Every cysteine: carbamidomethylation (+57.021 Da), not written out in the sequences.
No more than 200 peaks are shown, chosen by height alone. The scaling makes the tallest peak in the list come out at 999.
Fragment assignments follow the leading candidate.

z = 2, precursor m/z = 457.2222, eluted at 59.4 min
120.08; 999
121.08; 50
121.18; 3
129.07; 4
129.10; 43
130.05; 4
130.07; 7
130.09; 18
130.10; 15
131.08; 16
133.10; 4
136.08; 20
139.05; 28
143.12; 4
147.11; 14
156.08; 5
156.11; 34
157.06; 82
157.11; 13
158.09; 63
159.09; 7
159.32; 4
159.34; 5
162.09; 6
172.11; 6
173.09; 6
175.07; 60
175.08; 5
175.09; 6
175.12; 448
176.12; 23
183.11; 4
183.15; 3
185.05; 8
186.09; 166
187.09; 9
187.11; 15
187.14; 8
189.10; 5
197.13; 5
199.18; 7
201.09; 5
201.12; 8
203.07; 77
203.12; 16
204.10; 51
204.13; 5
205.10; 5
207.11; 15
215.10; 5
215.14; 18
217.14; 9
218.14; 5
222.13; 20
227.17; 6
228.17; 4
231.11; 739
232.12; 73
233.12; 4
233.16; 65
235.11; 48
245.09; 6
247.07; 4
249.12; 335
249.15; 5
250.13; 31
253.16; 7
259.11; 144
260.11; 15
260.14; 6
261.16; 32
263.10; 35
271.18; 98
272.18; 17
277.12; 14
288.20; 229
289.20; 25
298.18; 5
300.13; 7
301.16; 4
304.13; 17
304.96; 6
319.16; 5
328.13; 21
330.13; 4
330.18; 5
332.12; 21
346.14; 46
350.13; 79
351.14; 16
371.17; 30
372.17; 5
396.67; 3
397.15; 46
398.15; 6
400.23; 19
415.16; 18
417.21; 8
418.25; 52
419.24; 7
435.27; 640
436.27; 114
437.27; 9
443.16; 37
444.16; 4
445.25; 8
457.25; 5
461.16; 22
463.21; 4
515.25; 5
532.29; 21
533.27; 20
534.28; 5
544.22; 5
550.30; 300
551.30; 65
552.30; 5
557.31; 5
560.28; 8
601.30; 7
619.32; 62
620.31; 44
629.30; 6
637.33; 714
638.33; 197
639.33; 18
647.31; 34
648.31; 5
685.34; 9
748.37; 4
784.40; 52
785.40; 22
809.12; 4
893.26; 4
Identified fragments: 175.12: y1 +R, 288.20: y2 +L, 435.27: y3 +F, 550.30: y4 +D, 637.33: y5 +S, 784.40: y6 +F, 277.12: b2 +EF, 157.11: y1-18, 158.09: y1-17, 271.18: y2-17, 418.25: y3-17, 532.29: y4-18, 533.27: y4-17, 619.32: y5-18, 259.11: b2-18, 346.14: b3-18, 461.16: b4-18, 249.12: a2, 175.07: SD-28 internal, 185.05: SD-18 internal, 203.07: SD internal, 207.11: FS-28 internal, 233.16: FL-28 internal, 235.11: FS internal, 261.16: FL internal, 263.10: DF internal, 332.12: FSD-18 internal, 350.13: FSD internal, 463.21: SDFL internal, 120.08: immonium F, 121.08: immonium F isotope, 176.12: y1 isotope, 250.13: a2 isotope, 260.11: b2-18 isotope, 272.18: y2-17 isotope, 289.20: y2 isotope, 351.14: FSD internal isotope, 436.27: y3 isotope, 437.27: y3 2nd isotope, 534.28: y4-17 isotope, 551.30: y4 isotope, 552.30: y4 2nd isotope, 638.33: y5 isotope, 639.33: y5 2nd isotope, 785.40: y6 isotope
Likeliest peptide: EFSDFLR
How sure: 99%
Modified residues: none | Molecular formula: C42H60N10O13 | Calculated mass: 912.4341 Da | Mass error: -4.7 ppm | Intensity explained: 73% | Backbone bonds with an ion: 6 of 6 | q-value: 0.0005 | Species: Mus musculus | Order not shown by the fragments: none

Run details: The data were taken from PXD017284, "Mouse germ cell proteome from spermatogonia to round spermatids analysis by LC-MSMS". In terms of species, the sample is from Mus musculus. Conditions of this sample: material: male germ cells; fraction: fraction 1. Peptides were produced with trypsin as the protease. The fragmentation method was HCD, and the measurements were made on Q Exactive HF.